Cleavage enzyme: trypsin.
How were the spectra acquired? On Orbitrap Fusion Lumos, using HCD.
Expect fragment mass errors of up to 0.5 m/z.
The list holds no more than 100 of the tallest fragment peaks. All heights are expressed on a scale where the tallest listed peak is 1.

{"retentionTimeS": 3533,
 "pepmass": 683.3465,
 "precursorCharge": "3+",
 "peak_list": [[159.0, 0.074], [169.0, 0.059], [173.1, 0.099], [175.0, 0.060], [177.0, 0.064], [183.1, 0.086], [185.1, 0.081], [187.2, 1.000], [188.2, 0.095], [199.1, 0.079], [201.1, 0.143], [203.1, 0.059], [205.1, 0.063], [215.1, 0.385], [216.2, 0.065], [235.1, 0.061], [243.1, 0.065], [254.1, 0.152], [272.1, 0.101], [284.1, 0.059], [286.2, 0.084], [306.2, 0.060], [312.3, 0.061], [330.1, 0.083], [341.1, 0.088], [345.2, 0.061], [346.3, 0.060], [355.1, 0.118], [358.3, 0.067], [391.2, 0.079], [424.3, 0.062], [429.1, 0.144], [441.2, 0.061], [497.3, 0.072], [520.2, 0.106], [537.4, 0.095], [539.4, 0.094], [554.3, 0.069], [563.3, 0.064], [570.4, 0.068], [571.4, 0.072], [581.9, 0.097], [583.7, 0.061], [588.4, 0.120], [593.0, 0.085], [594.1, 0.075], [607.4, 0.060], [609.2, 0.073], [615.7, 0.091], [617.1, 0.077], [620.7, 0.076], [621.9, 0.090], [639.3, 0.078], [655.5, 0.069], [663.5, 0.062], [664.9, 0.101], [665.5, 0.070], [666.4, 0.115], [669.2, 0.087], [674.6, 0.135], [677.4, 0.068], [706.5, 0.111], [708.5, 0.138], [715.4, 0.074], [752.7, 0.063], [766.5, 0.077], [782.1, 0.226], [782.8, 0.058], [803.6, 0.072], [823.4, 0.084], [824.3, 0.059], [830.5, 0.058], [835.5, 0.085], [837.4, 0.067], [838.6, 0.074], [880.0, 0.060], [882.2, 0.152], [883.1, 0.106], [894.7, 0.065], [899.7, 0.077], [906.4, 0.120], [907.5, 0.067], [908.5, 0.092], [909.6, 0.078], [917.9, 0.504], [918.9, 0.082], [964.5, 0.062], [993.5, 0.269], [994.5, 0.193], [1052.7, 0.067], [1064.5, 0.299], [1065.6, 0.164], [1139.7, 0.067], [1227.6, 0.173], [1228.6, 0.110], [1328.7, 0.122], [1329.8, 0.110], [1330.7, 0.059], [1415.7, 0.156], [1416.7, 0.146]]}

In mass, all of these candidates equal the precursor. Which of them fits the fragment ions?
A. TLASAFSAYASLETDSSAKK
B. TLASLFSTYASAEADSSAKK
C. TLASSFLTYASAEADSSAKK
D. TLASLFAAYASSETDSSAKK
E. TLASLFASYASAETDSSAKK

TLASLFSTYASAEADSSAKK, option B. Match counts for b and y ions: 9 for A, 20 for B, 18 for C, 11 for D and 11 for E.

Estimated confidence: confident, 99%
Peak assignments: a2+ (187.2); y18++ (917.9); b2+ (215.1); y11+ (1064.5); y10+ (993.5); y15++ (782.1); y10+ M+1 (994.5); y12+ (1227.6); y11+ M+1 (1065.6); y14+ (1415.7); y17++ (882.2); y14+ M+1 (1416.7); y14++ (708.5); y13+ (1328.7); y17+++ (588.4); y9+ (906.4); b4-H2O+ (355.1); y7+ (706.5); y13+ M+1 (1329.8); y12+ M+1 (1228.6); y5+ (520.2); y13++ (664.9); y18-H2O++ (908.5); y8+ (835.5); b3+ (286.2); y16++ (838.6); y10++ (497.3); y9+ M+1 (907.5); b12++ (607.4)